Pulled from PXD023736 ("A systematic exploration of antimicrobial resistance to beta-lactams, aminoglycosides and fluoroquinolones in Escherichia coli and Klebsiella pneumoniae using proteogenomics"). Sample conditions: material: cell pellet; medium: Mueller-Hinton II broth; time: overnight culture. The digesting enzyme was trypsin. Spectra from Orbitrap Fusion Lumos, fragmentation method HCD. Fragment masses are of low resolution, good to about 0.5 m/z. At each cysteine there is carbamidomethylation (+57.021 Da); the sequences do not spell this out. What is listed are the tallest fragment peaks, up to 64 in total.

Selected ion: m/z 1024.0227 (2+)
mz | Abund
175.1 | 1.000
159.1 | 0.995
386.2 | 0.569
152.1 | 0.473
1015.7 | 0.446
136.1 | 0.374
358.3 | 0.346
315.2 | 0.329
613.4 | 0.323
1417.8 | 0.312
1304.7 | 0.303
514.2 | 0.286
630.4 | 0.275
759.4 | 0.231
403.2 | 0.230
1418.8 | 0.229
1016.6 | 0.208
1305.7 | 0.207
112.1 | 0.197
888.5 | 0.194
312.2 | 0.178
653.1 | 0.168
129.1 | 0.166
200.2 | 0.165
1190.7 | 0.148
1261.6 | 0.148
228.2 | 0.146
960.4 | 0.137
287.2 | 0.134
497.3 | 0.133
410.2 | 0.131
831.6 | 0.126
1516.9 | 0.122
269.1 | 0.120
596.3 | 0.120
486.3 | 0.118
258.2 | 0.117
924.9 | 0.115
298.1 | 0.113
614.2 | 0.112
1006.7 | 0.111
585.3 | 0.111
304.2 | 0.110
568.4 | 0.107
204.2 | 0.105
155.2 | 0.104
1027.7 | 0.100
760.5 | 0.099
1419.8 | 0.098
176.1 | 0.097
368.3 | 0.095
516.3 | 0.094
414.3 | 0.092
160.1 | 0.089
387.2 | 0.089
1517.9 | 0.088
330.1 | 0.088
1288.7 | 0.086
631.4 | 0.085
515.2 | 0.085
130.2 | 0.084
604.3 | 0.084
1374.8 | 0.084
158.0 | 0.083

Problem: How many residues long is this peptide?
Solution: 17 amino acid residues.

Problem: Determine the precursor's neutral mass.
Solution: A neutral mass of 2046.031 Da follows from (m/z − 1.00728) × 2.

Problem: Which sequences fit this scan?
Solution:
  AGAWQVINYREENLVER, probability 0.99

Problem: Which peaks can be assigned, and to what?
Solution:
129.1 → b2
136.1 → Imm-Y
158.0 → y1-NH3
159.1 → Imm-W
175.1 → y1
200.2 → b3
287.2 → y2-NH3
304.2 → y2
358.3 → a4
368.3 → b4-H2O
386.2 → b4
387.2 → b4 isotope
403.2 → y3
486.3 → a5
497.3 → b5-NH3
514.2 → b5
515.2 → b5 isotope
516.3 → y4
585.3 → a6
596.3 → b6-NH3
604.3 → y9++
613.4 → b6
614.2 → b6 isotope
630.4 → y5
631.4 → y5 isotope
759.4 → y6
760.5 → y6 isotope
831.6 → y13++
888.5 → y7
1288.7 → b11
1417.8 → b12
1418.8 → b12 isotope

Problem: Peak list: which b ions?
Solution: b2, b3, b4, b5, b6, b11 and b12.

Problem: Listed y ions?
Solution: y1, y2, y3, y4, y5, y6, y7, y9 and y13.